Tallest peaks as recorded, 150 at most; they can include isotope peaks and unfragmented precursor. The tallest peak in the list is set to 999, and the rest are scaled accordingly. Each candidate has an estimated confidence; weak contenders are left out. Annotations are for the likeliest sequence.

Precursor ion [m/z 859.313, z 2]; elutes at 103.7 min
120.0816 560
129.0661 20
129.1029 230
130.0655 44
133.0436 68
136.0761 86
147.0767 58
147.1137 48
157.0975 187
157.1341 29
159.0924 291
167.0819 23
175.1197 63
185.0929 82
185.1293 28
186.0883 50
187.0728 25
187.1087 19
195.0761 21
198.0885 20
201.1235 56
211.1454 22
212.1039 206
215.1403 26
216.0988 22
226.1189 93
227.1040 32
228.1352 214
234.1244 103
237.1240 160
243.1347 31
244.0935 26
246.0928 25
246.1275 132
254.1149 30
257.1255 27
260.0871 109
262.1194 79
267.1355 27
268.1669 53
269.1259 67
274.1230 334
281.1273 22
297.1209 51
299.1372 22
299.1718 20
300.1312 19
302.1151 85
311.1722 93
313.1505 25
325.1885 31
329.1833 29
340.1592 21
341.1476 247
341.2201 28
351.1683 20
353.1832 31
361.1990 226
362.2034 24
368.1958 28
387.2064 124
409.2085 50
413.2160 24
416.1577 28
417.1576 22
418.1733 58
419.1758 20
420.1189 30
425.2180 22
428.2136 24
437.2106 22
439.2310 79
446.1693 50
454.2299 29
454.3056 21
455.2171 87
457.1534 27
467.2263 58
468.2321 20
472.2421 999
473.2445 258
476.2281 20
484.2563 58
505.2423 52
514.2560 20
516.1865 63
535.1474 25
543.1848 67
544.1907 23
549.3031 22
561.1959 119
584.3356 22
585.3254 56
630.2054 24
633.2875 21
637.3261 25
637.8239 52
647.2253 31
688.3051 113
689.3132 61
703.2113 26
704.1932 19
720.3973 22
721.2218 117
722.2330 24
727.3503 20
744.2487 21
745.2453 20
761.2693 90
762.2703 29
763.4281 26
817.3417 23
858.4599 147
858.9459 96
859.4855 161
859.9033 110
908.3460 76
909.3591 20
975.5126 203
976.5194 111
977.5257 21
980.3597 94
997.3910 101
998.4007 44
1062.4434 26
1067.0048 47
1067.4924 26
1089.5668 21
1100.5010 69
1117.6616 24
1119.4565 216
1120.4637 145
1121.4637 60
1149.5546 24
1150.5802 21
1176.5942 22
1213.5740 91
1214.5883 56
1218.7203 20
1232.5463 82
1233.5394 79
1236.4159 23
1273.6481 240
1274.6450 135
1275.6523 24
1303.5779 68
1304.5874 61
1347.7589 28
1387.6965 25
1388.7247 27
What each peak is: 237.12 y2 +FA | 351.17 y3 +N | 997.39 y9 | 260.09 b3 +SGD | 446.17 b4 +W | 561.20 b5 +D | 721.22 b6 +C[Carbamidomethyl] | 1236.42 b11 | 980.36 y9-NH3 | 543.18 b5-H2O | 703.21 b6-H2O | 418.17 a4 | 120.08 imm F | 133.04 imm C(cam) | 159.09 imm W | 419.18 a4+i | 544.19 b5-H2O+i | 998.40 y9+i
Match: SGDWDC[Carbamidomethyl]PSC[Carbamidomethyl]GNMNFA, highly likely
Molecular formula: C69H96N20O26S3
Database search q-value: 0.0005
From protein: Uncharacterized protein (NEMVEDRAFT_v1g237806, A7RF99)
Specificity: one end was not made by the enzyme

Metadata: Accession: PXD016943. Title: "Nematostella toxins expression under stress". This sample is of Nematostella vectensis origin. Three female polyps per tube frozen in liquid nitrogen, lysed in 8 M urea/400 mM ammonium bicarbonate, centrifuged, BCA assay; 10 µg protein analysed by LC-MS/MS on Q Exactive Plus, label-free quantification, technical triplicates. Recorded for this sample: material: whole polyps (3 females pooled); strain: North Carolina population; treatment: control (20 °C, normal conditions). Protein digestion was performed with trypsin. How were the ions fragmented? By HCD.